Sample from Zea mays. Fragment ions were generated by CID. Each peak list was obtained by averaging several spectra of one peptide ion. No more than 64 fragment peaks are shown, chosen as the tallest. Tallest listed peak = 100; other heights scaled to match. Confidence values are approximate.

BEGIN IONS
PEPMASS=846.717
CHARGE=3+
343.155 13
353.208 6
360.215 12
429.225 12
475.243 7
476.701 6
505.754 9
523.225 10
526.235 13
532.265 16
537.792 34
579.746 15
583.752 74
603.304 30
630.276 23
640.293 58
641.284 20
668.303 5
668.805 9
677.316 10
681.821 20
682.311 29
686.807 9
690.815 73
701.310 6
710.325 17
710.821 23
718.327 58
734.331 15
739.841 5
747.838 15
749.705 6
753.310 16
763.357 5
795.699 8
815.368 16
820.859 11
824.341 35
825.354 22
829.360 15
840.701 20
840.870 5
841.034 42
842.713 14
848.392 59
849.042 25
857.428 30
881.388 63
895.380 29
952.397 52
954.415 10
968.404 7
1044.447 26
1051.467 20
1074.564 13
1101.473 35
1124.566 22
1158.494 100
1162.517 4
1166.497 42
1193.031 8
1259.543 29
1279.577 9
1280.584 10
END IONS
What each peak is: y3 +NVK at 360.22 | y4 +D at 475.24 | y5 +G at 532.27 | y6 +A at 603.30 | y7 +D at 718.33 | y8 +Y at 881.39 | y9 +Y at 1044.45 | y10 +G at 1101.47 | y11 +G at 1158.49 | y11++ at 579.75 | y12 +T at 1259.54 | y12++ at 630.28 | y13++ +L at 686.81 | b8 at 753.31 | b9 +A at 824.34 | b10 +A at 895.38 | b11 +G at 952.40 | b11++ at 476.70 | b12 +V at 1051.47 | b12++ at 526.24 | b13 +D at 1166.50 | b13++ at 583.75 | b14 +L at 1279.58 | b14++ at 640.29 | b15++ +T at 690.82 | b17++ +GG at 747.84 | b18++ +Y at 829.36 | b20++ +YD at 968.40 | y7-NH3 at 701.31 | b15-H2O++ at 681.82 | b16-H2O++ at 710.33 | p-H2O+++ at 840.70 | p-NH3+++ at 841.03 | int AGVD at 343.16 | int VDLT at 429.23 | b15-H2O++ M+1 at 682.31 | b16-H2O++ M+1 at 710.82 | b9 M+1 at 825.35 | b14 M+1 at 1280.58
Putative IDs: {"DSGLHDGAAAGVDLTGGYYDAGDNVK": "confident, 99%"}
Mods: none; Share of listed intensity explained: 75%; Cleavages seen: 16 of 25; Residues the ladder does not order: D1-A8, N24-K26